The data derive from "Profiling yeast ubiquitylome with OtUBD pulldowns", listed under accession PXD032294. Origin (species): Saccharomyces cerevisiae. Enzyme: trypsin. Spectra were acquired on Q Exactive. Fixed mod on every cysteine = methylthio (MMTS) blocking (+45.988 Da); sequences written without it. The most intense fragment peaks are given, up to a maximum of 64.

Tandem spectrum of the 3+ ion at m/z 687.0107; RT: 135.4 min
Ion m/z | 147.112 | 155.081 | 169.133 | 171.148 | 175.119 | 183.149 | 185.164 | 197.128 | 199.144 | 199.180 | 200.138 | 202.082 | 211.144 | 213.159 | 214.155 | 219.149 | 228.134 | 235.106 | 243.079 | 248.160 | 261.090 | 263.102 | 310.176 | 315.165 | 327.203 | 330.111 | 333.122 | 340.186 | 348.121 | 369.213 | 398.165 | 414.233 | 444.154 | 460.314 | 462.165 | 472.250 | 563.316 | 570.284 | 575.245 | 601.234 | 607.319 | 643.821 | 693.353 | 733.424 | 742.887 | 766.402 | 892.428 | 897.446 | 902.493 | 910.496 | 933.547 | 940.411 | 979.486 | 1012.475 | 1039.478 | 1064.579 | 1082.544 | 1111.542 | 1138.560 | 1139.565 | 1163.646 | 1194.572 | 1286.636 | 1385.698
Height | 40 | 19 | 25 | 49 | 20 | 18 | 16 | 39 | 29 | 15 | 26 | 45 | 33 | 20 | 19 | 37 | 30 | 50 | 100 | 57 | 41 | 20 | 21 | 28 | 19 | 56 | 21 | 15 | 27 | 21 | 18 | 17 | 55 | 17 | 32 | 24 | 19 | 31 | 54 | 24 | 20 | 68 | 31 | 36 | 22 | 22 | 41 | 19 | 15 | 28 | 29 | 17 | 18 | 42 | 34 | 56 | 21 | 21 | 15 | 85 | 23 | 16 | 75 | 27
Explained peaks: y1 at 147.112, y2 at 248.160, y4 at 460.314, y8 at 910.496, y10 at 1082.544, y11 at 1139.565, y11^2+ at 570.284, y12 at 1286.636, y12^2+ at 643.821, y13 at 1385.698, y13^2+ at 693.353, y14^2+ at 742.887, b2 at 261.090, b3 at 348.121, b4 at 462.165, b5 at 575.245, b2-H2O at 243.079, b3-H2O at 330.111, b4-H2O at 444.154, internal VV-CO at 171.148, internal IV-CO at 185.164, internal VV at 199.144, internal NI-CO at 200.138, internal SN at 202.082, internal IV at 213.159, internal NI at 228.134, internal SNI at 315.165, internal NIV at 327.203, internal MSN at 333.122, internal PEL at 340.186, internal SNIV at 414.233
Peptide matches:
* [Acetyl]-SMSNIVVFGGDSHPELVTK - 0.99
PTMs: acetylation on the N-terminus; Formula: C90H143N23O30S; Calculated monoisotopic mass: 2058.0092 Da; Precursor error: +0.5 ppm; Matched intensity: 58%; Cleavages seen: 12 of 18; Order not shown by the fragments: S1-M2, G10-D11, S12-E15, L16-V17